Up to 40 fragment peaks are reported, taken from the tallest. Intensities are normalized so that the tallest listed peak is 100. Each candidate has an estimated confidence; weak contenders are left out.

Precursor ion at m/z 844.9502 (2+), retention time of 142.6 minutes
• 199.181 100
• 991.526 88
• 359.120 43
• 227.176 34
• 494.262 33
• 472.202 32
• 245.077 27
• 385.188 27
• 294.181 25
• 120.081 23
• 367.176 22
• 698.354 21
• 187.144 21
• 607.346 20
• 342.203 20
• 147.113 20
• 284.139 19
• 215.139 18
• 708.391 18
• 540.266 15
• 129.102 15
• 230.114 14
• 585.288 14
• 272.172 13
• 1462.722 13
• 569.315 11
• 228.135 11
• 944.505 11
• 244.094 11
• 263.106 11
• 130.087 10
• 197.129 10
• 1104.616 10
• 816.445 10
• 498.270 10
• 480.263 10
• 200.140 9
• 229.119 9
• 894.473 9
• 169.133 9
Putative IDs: {"LIDENLPWTIAEFK": "high, 99%"}
Chemical formula: C80H121N17O23 | Precursor mass error: +2.2 ppm | Explained intensity: 88% | Bond coverage: 10 of 13 | Protein's organism: Caenorhabditis elegans | Precursor neutral mass: 1687.886 Da | Order taken from the database: E4-N5, A11-E12
Identified fragments:
mz,ion
199.181,a2
991.526,y8
359.120,int DEN
227.176,b2
494.262,y4
472.202,int IDEN
245.077,int DE
385.188,int PWT
294.181,y2
120.081,immonium F
367.176,int PWT-H2O
698.354,int PWTIAE
187.144,int TI-CO
607.346,y5
342.203,b3
147.113,y1
284.139,int PW
215.139,int TI
708.391,y6
129.102,y1-H2O
585.288,b5
1462.722,y12
228.135,int NL
244.094,int EN
130.087,y1-NH3
197.129,int TI-H2O
1104.616,y9
498.270,int LPWT
200.140,int NL-CO
229.119,int ID
894.473,y7

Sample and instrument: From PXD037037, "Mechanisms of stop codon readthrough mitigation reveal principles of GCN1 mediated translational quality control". Species in the dataset: Caenorhabditis elegans and Homo sapiens. The digesting enzyme was trypsin. Fragmentation by HCD; spectra measured on Q Exactive HF.